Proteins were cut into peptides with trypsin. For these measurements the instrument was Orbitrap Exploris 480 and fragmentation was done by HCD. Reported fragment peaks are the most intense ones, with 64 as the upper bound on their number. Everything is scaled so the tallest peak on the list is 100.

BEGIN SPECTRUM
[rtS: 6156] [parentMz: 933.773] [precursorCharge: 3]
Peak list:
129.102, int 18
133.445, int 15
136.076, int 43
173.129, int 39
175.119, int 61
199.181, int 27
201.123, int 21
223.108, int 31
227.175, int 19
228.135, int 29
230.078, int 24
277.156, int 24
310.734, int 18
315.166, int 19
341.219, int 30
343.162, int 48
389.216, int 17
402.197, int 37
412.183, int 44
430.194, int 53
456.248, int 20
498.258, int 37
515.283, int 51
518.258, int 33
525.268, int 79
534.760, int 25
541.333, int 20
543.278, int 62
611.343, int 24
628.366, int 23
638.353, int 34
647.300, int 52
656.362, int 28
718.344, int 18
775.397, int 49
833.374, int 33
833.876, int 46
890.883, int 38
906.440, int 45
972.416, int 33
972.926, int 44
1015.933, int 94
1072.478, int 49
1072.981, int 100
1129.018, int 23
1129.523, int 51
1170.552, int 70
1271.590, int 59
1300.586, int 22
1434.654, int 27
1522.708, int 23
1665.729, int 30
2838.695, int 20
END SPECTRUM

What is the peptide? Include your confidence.
  LSDGGLLLSYDGSSYTTYMKEEVDR: 0.99

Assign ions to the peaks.
ion	m/z
Y immonium	136.076
a2	173.129
y1	175.119
int(LL-CO)	199.181
b2	201.123
int(LL)	227.175
int(GGL)	228.135
int(DGG)	230.078
int(GGLL)	341.219
int(DGGL)	343.162
y3	389.216
a5	402.197
b5-H2O	412.183
b5	430.194
a6	515.283
y4	518.258
b6-H2O	525.268
b6	543.278
a7	628.366
b7-H2O	638.353
y5	647.300
b7	656.362
y6	775.397
y14++	833.374
y14++ isotope	833.876
y15++	890.883
y7	906.440
y16++	972.416
y16++ isotope	972.926
y17++	1015.933
y18++	1072.478
y18++ isotope	1072.981
y19++	1129.018
y19++ isotope	1129.523
y9	1170.552
y10	1271.590
y11	1434.654
y14	1665.729

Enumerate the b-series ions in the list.
b2, b5, b6 and b7.